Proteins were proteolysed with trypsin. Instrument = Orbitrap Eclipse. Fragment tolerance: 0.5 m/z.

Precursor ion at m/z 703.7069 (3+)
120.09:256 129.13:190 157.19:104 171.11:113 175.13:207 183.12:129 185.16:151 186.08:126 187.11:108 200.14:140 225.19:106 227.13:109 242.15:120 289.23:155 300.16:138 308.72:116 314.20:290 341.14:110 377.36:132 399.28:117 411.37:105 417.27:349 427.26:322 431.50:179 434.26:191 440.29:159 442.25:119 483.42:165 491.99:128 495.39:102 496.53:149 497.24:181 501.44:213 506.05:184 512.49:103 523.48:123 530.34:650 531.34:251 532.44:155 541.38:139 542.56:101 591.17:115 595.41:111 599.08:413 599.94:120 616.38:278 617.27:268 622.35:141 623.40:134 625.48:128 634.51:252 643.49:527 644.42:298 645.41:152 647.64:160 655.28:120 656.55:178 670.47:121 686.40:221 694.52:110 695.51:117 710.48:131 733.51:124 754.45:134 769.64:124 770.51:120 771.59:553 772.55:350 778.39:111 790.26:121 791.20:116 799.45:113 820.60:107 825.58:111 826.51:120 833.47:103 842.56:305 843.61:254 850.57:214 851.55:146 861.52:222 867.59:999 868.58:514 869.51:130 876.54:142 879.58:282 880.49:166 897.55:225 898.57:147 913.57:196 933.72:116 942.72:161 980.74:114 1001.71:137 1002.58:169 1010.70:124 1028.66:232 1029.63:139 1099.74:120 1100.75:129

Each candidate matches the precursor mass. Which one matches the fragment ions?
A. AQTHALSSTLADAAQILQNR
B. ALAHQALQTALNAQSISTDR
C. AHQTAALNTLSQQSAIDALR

A
The counts of b and y ions that match are 20 for A, 7 for B and 3 for C.

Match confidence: secure, 99%
Peak labels: 175.13 (y1) | 289.23 (y2) | 417.27 (y3) | 530.34 (y4) | 643.49 (y5) | 771.59 (y6) | 842.56 (y7) | 913.57 (y8) | 1028.66 (y9) | 1099.74 (y10) | 200.14 (b2) | 622.35 (b6) | 897.55 (b9) | 506.05 (b10(2+)) | 599.08 (b12(2+)) | 634.51 (b13(2+)) | 157.19 (y1-18) | 825.58 (y7-17) | 183.12 (b2-17) | 541.38 (b11(2+) or y10-18(2+)) | 625.48 (y5-18 or b13-18(2+)) | 531.34 (y4 13C) | 772.55 (y6 13C) | 898.57 (b9 13C) | 1029.63 (y9 13C)